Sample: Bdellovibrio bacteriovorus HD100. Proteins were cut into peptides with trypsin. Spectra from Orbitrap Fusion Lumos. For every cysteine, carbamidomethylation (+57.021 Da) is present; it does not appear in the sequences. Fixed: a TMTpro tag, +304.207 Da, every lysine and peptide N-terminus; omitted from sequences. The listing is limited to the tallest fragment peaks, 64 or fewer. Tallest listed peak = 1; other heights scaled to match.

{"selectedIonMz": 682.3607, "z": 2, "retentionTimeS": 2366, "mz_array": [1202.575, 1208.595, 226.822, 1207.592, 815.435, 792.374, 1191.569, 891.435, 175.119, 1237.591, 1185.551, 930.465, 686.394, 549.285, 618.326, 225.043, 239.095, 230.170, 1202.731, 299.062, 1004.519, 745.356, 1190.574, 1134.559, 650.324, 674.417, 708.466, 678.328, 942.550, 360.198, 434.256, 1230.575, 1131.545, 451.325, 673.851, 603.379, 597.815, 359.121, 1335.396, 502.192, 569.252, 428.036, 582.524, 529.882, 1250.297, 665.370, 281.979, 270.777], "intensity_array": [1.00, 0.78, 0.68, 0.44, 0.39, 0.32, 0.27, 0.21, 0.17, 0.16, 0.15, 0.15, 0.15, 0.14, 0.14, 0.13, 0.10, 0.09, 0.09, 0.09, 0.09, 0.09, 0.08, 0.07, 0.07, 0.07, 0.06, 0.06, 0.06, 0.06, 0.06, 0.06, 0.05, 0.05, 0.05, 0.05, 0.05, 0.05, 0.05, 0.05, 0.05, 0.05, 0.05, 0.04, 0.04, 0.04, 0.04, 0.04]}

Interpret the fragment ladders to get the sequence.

The precursor appears at m/z 682.3607 with charge 2+; its neutral mass is 1362.707 Da.

y ladder, starting at 19.018 for water plus a proton, read from the C-terminus:
y1 175.119: +156.101 = R
y3 360.198: +185.079 = a gap consistent with A + N, or G + Q
y? 686.394: +326.196 = a gap, left open
y? 815.435: +129.041 = E
y? 930.465: +115.030 = D
The gap from the last y ion to the whole peptide (MH+) is 433.25, which corresponds to E with the terminal +304.21

b series, N-terminal residue first, counted from a proton (1.007):
b1 434.256: +433.249 = E with the terminal +304.21
b2 549.285: +115.029 = D
b3 678.328: +129.043 = E
b4 792.374: +114.046 = N
b5 891.435: +99.061 = V
b6 1004.519: +113.084 = L/I
From the end of the b ladder to the whole peptide (MH+, less water): 341.18 = a gap, left open

That gives EDENVL<185.079>R; these steps do not settle the rest. L is written for L/I.

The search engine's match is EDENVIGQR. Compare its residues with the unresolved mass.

185.079 = GQ (calculated 185.080)
The whole peptide comes to 1362.706 Da, against 1362.707 measured.

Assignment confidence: 0.99
Ion assignments: {"y1": 175.119, "internal DEN": 359.121, "y3": 360.198, "b1": 434.256, "b2": 549.285, "a3": 650.324, "precursor-NH3(2+)": 673.851, "b3": 678.328, "y6": 686.394, "b4": 792.374, "y7": 815.435, "b5": 891.435, "y8": 930.465, "b6": 1004.519}